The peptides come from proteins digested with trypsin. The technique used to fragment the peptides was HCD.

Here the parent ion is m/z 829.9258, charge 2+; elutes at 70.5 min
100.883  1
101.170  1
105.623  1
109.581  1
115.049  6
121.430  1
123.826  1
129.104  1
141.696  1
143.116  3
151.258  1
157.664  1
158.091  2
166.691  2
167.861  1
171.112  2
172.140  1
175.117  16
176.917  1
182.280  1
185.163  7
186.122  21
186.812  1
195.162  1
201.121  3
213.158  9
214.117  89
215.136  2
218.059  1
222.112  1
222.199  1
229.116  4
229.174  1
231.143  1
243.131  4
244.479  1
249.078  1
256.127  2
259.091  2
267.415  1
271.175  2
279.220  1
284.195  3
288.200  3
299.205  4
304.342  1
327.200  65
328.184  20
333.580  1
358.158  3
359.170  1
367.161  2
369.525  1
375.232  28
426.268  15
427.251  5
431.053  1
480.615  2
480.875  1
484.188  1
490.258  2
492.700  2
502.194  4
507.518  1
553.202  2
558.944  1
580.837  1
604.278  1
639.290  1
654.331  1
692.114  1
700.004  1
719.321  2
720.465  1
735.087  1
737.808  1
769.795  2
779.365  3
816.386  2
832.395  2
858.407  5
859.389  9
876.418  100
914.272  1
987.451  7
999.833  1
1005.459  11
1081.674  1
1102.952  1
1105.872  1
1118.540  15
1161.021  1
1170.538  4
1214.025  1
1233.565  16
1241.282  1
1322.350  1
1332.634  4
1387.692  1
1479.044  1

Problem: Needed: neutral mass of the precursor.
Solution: First m/z − 1.00728, then × 2: 1657.837 Da.

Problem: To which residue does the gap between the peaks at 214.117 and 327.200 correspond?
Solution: The step is 113.083; leucine or isoleucine (L/I) has residue mass 113.084 and matches it.

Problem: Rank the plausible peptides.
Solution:
1. (carb)-AVLVDLEPGTMDSIR (prob. 99%)

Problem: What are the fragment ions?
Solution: 115.049 [b1] | 158.091 [y1-NH3] | 175.117 [y1] | 185.163 [internal-VL-CO] | 186.122 [a2] | 201.121 [internal-SI] | 213.158 [internal-VL] | 214.117 [b2] | 215.136 [internal-LE-CO] | 229.116 [internal-DL] | 243.131 [internal-LE] | 256.127 [internal-PGT] | 271.175 [y2-NH3] | 288.200 [y2] | 299.205 [a3] | 327.200 [b3] | 328.184 [internal-LVD] | 358.158 [internal-DLE] | 375.232 [y3] | 426.268 [b4] | 427.251 [internal-VLVD] | 490.258 [y4] | 502.194 [internal-PGTMD] | 779.365 [y7] | 858.407 [y8-H2O] | 859.389 [y8-NH3] | 876.418 [y8] | 987.451 [y9-H2O] | 1005.459 [y9] | 1118.540 [y10] | 1233.565 [y11] | 1332.634 [y12]

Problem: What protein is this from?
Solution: Tubulin beta-1 chain (TUBB1, Q9H4B7), residues 63 to 77.